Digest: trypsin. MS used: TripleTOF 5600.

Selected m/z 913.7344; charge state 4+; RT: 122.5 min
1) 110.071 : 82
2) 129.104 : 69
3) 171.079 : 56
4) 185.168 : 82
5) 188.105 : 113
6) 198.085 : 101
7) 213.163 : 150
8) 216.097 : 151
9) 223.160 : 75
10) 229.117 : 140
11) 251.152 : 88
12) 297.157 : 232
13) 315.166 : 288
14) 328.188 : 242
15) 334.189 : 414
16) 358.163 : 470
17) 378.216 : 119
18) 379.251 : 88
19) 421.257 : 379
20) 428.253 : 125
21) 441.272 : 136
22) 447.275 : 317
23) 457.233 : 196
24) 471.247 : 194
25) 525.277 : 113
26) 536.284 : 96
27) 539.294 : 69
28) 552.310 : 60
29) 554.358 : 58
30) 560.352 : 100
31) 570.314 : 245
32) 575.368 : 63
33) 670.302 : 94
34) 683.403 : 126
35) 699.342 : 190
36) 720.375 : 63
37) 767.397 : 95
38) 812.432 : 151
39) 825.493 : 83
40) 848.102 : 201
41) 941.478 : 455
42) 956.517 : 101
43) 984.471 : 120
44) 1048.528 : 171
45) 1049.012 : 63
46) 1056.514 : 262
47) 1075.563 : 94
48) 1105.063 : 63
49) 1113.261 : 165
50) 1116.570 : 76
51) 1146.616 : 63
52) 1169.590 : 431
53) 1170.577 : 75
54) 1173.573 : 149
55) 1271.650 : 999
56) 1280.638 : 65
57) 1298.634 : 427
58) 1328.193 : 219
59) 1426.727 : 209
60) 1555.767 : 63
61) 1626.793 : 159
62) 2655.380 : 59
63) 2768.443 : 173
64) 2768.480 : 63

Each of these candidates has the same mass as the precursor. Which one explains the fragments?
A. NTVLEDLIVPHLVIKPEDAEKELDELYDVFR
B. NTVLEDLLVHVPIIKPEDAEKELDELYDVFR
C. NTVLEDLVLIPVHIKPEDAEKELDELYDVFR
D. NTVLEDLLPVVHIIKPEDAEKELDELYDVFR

C. Matching the b and y ions to the spectrum gives 23 for A, 23 for B, 27 for C and 21 for D.

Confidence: very strong, 99%
Ions assigned: 1271.650 y21^2, 358.163 int LED, 941.478 y7, 1169.590 y9, 1298.634 y10, 334.189 int PVH, 421.257 y3, 447.275 int IPVH, 315.166 b3, 1056.514 y8, 328.188 int DLV, 297.157 b3-H2O, 1328.193 y22^2, 1426.727 y11, 848.102 y21^3, 457.233 int VLED, 471.247 y7^2, 699.342 y5, 2768.443 y23, 1048.528 y17^2, 1113.261 y28^3, 1626.793 y13, 812.432 y6, 216.097 b2, 1173.573 y19^2, 229.117 int DL, 441.272 int DLVL, 428.253 b4, 984.471 y16^2, 188.105 a2, 956.517 y24^3, 198.085 b2-H2O, 536.284 y4, 767.397 b7-H2O, 670.302 int PEDAEK, 1075.563 y27^3, 251.152 int HI, 110.071 immonium H, 1105.063 y18^2, 1555.767 y12, 575.368 int PVHIK, 2655.380 y22